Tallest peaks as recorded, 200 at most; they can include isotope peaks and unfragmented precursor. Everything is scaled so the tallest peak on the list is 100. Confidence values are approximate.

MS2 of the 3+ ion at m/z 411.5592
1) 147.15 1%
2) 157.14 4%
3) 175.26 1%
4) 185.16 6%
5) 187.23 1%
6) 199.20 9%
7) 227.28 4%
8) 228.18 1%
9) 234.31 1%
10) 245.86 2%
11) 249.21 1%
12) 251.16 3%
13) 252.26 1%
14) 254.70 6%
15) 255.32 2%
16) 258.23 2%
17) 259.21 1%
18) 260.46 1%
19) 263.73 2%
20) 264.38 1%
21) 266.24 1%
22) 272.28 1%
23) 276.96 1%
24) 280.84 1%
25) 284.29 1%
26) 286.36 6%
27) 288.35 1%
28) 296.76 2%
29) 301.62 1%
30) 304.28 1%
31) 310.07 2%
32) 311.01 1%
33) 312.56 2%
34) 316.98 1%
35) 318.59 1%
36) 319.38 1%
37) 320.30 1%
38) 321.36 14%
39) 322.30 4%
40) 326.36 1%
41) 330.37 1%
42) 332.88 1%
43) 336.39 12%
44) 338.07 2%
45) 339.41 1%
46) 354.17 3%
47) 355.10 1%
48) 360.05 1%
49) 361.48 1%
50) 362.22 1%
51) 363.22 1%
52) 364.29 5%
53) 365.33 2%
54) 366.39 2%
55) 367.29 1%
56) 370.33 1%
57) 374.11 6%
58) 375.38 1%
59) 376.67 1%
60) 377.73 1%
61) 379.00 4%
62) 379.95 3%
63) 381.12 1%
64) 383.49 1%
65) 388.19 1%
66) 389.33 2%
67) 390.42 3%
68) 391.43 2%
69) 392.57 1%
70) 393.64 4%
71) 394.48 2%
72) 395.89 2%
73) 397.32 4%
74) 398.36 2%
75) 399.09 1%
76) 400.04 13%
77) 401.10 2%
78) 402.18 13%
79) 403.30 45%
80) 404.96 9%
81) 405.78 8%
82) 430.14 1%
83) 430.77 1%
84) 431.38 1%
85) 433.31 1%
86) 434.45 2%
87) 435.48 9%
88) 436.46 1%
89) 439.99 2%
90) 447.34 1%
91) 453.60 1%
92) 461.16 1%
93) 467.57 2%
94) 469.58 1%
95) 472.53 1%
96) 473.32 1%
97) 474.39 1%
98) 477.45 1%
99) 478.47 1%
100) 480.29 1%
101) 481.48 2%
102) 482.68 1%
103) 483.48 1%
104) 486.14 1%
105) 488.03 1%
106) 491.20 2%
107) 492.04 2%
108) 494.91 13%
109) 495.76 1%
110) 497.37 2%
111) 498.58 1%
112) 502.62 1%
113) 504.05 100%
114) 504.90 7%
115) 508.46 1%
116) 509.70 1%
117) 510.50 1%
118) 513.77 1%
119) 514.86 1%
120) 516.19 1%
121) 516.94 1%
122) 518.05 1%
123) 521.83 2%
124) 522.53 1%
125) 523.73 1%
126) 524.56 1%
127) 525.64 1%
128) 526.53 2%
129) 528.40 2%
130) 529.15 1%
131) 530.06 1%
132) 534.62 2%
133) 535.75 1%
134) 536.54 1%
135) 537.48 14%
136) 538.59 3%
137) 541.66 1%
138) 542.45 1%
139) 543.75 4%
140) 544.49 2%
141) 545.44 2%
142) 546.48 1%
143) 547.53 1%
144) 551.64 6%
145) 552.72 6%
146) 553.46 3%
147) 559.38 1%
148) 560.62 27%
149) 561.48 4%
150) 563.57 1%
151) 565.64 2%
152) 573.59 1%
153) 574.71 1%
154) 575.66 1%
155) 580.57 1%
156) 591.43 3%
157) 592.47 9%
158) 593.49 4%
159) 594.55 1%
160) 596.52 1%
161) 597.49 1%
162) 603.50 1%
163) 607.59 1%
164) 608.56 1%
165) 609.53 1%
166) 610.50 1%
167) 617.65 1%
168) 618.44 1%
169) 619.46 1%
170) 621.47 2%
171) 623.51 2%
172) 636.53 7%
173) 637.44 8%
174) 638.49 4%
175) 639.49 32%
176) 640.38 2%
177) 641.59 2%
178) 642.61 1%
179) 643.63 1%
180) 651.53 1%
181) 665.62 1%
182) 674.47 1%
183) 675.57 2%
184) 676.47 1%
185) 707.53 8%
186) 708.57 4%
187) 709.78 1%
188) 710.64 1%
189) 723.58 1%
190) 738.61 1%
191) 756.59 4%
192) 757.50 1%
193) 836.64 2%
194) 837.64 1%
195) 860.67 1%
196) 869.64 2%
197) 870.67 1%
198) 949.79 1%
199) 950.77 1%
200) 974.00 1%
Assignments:
y3: 397.32
y5 2+: 321.36
y7 2+: 435.48
y8 2+: 504.05
y9 2+: 560.62
b2: 227.28
b3: 364.29
b5: 592.47
b6: 707.53
b6 2+: 354.17
b9 2+: 543.75
y8-H2O 2+: 494.91
a2 or y3 2+: 199.20
y8 3+ or a3: 336.39
b5 13C: 593.49
b6 13C: 708.57
Rank 1: LLHIDDELHK, 99%
Mods: none
Monoisotopic mass: 1231.6561 Da
Mass error: -0.3 ppm
Share of listed intensity explained: 36%
Bonds covered: 7 of 9
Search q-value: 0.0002

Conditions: The sample originates from Selaginella moellendorffii. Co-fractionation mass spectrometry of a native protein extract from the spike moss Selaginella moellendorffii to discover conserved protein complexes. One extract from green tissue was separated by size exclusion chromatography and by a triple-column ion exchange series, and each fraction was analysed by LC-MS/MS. The sample: run type: fraction series; material: green tissue; extract: native protein extract, size exclusion chromatography; fraction: SEC fraction 23. Cleaved with trypsin. The mass spectrometer was Orbitrap Fusion Lumos. Fragment masses are of low resolution, good to about 0.5 m/z.